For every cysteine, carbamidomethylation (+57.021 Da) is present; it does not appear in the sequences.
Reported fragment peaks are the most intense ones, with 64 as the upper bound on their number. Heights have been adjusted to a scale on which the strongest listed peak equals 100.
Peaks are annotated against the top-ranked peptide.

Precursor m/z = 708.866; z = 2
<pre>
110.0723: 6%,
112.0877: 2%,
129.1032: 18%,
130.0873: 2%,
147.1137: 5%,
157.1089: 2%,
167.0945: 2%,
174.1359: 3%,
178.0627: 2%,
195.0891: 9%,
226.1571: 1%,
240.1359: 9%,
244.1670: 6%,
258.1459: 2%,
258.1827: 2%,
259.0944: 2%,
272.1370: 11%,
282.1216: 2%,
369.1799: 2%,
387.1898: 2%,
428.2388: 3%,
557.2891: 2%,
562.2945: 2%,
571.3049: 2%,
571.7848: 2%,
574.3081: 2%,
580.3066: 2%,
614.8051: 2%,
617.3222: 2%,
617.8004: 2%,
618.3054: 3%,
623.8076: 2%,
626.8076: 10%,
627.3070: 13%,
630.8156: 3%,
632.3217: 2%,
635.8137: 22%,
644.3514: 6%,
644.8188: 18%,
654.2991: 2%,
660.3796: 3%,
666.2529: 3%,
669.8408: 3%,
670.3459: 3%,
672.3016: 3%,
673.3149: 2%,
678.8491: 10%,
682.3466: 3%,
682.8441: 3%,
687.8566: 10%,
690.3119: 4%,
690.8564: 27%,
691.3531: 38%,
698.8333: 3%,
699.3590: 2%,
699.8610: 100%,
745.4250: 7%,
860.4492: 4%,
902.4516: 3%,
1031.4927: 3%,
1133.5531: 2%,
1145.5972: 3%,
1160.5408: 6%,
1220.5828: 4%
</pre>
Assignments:
ion	m/z
y1	147.1137
y6	745.4250
y7	860.4492
y9	1145.5972
y10(2+)	630.8156
b2	272.1370
b3	428.2388
b10(2+)	635.8137
y1-H2O	129.1032
y1-NH3	130.0873
y2-H2O	258.1459
b5-H2O	654.2991
b10-H2O(2+)	626.8076
b10-NH3(2+)	627.3070
prec-H2O(2+)	699.8610
immonium R-NH3	112.0877
Interpretation: RDREDREALEK [almost certain]
Neutral mass: 1415.717 Da; Order not shown by the fragments: R6-E10

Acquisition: The specimen is from Homo sapiens. Experimental condition: material: cell line; strain: IOSE397. Proteolytic enzyme: trypsin. Note that fragmentation was by HCD.